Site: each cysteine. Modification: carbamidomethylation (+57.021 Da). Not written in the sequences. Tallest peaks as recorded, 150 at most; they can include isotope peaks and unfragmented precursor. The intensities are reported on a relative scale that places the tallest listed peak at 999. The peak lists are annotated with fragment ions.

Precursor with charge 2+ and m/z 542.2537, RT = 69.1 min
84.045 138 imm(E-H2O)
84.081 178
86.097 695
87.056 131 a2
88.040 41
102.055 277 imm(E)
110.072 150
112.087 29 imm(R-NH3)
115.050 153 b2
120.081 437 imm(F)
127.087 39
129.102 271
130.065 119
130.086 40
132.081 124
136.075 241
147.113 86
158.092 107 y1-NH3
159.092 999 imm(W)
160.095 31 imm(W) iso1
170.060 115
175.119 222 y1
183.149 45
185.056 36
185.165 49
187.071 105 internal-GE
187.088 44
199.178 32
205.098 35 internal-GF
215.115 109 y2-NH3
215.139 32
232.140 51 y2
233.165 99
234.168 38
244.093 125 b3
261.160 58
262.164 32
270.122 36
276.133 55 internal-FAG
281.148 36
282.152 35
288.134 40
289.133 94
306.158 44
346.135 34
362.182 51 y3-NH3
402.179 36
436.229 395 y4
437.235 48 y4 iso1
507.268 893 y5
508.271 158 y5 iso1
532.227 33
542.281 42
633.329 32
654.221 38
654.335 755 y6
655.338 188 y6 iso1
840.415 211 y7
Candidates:
  GGEWFAGFGR [secure, 99%]
Modifications: none
Backbone bonds with an ion: 7 of 9
Observed mass: 1082.493 Da
Residues whose order the peaks leave open: G7-F8

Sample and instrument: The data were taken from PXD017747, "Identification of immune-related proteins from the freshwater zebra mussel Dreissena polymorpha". The biological material was derived from Dreissena polymorpha. Enzymatic digestion was performed using trypsin. Mass spectrometer: Q Exactive HF.